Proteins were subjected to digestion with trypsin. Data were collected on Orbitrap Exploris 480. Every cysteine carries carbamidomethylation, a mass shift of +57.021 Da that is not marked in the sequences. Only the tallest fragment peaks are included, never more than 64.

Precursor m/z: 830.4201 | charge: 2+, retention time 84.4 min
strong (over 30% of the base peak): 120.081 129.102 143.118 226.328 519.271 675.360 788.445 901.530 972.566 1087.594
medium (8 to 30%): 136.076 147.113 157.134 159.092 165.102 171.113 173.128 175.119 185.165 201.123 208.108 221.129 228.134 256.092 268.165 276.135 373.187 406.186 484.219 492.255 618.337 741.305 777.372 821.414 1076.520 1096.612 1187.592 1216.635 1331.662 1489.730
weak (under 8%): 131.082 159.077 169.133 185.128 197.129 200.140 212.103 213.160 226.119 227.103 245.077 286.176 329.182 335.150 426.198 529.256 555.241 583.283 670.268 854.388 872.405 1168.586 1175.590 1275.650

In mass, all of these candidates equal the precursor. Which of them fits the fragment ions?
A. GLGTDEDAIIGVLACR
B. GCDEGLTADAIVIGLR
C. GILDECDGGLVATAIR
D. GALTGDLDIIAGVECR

Option A. b and y ions with a match: 17 for A, 1 for B, 4 for C and 2 for D.

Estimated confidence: 99%
Annotated peaks:
131.082,int GT-CO
143.118,a2
157.134,int AI-CO
159.077,int GT
171.113,b2
175.119,y1
185.128,int AI
185.165,int VL-CO
200.140,a3
213.160,int VL
228.134,b3
245.077,int DE
329.182,b4
335.150,y2
406.186,y3
426.198,b5-H2O
519.271,y4
555.241,b6-H2O
618.337,y5
670.268,b7-H2O
675.360,y6
741.305,b8-H2O
788.445,y7
821.414,parent-H2O++
854.388,b9-H2O
872.405,b9
901.530,y8
972.566,y9
1087.594,y10
1216.635,y11
1331.662,y12
1489.730,y14